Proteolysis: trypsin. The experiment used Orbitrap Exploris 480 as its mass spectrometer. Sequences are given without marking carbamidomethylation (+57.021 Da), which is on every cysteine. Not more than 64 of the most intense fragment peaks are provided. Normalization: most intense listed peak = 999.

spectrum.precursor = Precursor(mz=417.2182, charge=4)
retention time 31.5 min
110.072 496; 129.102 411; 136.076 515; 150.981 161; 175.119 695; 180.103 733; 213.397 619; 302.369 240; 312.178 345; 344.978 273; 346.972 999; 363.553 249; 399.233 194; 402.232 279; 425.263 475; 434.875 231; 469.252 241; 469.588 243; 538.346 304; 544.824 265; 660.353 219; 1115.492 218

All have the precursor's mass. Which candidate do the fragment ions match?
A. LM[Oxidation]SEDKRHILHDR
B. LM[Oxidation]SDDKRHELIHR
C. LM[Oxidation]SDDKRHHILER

B
Match counts for b and y ions: 2 for A, 7 for B and 4 for C.

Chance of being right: 99%
What each peak is:
110.07	Imm-H
175.12	y(1)
312.18	y(2)
363.55	y(8)^3+
425.26	y(3)
469.25	y(11)^3+
469.59	y(11)^3+ 13C
538.35	y(4)
544.82	y(8)^2+